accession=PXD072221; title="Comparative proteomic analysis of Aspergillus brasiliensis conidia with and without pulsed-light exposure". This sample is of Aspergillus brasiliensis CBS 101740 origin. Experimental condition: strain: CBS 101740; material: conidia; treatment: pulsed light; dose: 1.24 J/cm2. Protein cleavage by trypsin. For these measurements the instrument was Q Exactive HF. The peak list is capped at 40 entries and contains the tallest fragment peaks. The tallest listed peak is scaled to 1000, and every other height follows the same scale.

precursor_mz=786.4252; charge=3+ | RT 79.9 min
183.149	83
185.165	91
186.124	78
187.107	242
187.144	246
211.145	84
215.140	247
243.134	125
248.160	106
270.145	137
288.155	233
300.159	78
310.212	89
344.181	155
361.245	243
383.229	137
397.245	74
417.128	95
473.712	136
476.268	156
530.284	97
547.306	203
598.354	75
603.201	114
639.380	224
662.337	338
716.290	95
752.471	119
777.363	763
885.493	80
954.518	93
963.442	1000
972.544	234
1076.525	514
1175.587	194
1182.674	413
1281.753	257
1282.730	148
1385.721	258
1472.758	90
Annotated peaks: 248.160 -> y2, 361.245 -> y3, 476.268 -> y4, 547.306 -> y5, 662.337 -> y6, 777.363 -> y7, 963.442 -> y8, 1076.525 -> y9, 1175.587 -> y10, 1385.721 -> y12, 1472.758 -> y13, 187.107 -> b2, 288.155 -> b3, 530.284 -> b5, 885.493 -> b9, 972.544 -> b10, 1182.674 -> b12, 1281.753 -> b13, 473.712 -> y8-NH3^2, 270.145 -> b3-H2O, 383.229 -> b4-H2O, 954.518 -> b10-H2O, 183.149 -> internal-PL-CO, 186.124 -> internal-GK, 187.144 -> internal-TL-CO, 211.145 -> internal-PL, 215.140 -> internal-TL, 243.134 -> internal-LE, 310.212 -> internal-PLV, 344.181 -> internal-TLE, 397.245 -> internal-SPLV, 417.128 -> internal-DDAD
Candidates, best first:
1. SVTLELGGKSPLVIWDDADLTK, 99%
Calculated monoisotopic mass: 2356.2526 Da
Share of listed intensity explained: 88%
Species: Aspergillus brasiliensis
Order not shown by the fragments: S1-V2, L4-E5, L6-K9, P11-L12, T21-K22